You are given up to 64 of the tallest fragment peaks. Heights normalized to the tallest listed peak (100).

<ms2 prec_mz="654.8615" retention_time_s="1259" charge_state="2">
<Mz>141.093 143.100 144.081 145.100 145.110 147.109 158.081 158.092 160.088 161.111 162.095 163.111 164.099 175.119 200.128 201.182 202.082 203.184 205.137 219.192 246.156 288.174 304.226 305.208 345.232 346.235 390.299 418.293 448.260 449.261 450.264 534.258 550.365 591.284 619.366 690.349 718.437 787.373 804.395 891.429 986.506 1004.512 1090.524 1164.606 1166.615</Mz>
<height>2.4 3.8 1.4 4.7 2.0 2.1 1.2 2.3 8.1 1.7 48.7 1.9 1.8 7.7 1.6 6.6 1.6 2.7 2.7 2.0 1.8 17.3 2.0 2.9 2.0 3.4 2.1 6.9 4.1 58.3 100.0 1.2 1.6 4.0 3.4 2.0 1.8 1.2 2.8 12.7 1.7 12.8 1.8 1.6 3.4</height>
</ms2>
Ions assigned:
891.429	y9+
175.119	y1+
418.293	b1+
591.284	y6+
619.366	b3+
804.395	y8+
158.092	y1-NH3+
390.299	a1+
690.349	y7+
246.156	y2+
718.437	b4+
534.258	y5+
787.373	y8-NH3+
Ranked matches: {"(itraq8)-ISNVGSNSAR": "fairly confident, 90%"}
Modified residues: an iTRAQ 8-plex tag on the N-terminus | Formula: C46[13C]7H93N18[15N]O19 | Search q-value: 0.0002

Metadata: Organism of origin: Homo sapiens. Experimental condition: material: uterosacral ligament connective tissue. The enzyme used for digestion was trypsin. MS instrument: Q Exactive.